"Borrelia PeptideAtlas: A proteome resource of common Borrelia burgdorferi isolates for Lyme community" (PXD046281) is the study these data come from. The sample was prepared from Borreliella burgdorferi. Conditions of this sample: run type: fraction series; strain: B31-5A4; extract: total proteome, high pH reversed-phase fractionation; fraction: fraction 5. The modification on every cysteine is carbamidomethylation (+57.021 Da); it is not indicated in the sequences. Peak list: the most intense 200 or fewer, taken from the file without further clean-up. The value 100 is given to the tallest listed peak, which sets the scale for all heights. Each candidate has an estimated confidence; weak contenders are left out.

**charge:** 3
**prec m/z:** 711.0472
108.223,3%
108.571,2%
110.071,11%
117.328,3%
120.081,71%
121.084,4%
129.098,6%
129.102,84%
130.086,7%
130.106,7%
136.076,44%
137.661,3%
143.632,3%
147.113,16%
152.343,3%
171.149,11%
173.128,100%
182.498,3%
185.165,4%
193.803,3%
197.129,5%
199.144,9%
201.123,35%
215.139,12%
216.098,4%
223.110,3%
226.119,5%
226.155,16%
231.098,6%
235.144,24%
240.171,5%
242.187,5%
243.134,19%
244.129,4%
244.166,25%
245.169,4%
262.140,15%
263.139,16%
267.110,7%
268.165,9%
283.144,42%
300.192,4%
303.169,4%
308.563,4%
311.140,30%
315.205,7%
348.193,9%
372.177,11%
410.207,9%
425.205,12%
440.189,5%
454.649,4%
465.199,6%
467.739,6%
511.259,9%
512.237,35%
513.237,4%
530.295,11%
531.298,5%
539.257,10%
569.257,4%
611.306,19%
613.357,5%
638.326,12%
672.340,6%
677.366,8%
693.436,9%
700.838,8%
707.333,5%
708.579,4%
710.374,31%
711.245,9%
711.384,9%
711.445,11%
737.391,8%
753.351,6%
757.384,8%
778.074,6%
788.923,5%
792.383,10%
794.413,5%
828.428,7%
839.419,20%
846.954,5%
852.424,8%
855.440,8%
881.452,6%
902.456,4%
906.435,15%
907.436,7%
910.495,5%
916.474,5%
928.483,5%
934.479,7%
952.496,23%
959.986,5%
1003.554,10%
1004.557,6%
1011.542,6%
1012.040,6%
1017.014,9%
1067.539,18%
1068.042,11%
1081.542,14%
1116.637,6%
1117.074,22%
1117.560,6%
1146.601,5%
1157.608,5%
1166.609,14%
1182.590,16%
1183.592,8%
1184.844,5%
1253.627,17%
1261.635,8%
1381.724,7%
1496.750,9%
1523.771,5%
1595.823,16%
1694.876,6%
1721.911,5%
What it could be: unassigned
Observed mass: 2130.120 Da